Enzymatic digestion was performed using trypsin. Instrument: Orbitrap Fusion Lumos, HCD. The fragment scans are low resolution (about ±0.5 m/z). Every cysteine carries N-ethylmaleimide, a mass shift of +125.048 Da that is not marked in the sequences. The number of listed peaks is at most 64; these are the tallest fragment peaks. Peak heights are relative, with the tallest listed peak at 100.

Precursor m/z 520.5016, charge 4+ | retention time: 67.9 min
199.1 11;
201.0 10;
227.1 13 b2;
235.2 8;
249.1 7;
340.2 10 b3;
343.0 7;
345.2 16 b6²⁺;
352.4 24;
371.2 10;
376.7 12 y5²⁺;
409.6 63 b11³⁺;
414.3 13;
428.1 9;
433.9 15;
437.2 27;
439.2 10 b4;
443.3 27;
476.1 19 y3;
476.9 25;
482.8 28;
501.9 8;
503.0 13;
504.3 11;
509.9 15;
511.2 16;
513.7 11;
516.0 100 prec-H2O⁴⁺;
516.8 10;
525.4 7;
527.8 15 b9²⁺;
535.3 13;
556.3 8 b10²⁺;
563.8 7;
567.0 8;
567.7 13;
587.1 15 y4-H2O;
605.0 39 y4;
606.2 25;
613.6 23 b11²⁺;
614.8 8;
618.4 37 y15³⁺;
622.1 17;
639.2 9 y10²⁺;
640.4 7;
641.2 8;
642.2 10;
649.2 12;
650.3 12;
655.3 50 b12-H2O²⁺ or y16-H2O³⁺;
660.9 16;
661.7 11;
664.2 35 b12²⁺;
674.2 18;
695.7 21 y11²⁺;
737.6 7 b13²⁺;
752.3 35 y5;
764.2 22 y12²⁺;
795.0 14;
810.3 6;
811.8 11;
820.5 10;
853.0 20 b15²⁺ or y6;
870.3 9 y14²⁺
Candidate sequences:
1. PEIVLHLDHGDTFETCK	99%
Modified residues: only the fixed ones | Molecular formula: C92H139N23O30S | Calculated monoisotopic mass: 2077.9779 Da | Error: -0.3 ppm | Intensity explained: 52% | Bonds covered: 12 of 16 | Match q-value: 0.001 | Order not fixed by the main ion series: P1-E2, D8-H9, T15-K17